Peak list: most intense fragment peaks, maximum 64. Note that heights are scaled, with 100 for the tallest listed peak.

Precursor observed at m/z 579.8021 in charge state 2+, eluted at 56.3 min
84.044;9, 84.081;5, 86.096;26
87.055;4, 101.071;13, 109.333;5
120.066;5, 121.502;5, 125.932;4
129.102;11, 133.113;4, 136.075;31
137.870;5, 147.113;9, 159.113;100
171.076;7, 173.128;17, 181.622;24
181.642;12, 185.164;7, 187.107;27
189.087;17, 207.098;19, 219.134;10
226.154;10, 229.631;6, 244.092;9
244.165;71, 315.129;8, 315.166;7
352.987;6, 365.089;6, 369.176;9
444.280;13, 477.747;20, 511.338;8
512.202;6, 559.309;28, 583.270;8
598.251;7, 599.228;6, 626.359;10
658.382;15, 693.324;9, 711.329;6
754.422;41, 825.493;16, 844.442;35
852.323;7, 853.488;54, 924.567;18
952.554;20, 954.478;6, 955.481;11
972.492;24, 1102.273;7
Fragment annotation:
- 147.11: y1 +K
- 244.17: y2 +P
- 444.28: y4 +SI
- 559.31: y5 +D
- 658.38: y6 +V
- 844.44: y8 +DA
- 972.49: y9 +Q
- 187.11: b2 +SV
- 315.17: b3 +Q
- 129.10: y1-H2O
- 226.15: y2-H2O
- 954.48: y9-H2O
- 955.48: y9-NH3
- 477.75: y9-H2O²⁺
- 583.27: b6-NH3
- 159.11: a2
- 244.09: QD internal
- 315.13: QDA internal
- 84.04: immonium Q-NH3
- 84.08: immonium K-NH3
- 86.10: immonium L/I
- 101.07: immonium Q
Proposed sequence: SVQDAVDSIPK (0.99)
Modifications: none
Error: -2.7 ppm
Matched intensity: 53%
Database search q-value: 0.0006
Measured neutral mass: 1157.590 Da

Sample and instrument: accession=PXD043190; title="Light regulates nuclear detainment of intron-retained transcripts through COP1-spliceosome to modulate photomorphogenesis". The specimen is from Arabidopsis thaliana. Conditions of this sample: genotype: DCS2 overexpression (YFP tag); treatment: immunoprecipitation bait DCS2 (YFP tag). Protein digestion was performed with trypsin. Data were collected with HCD fragmentation on Orbitrap Fusion.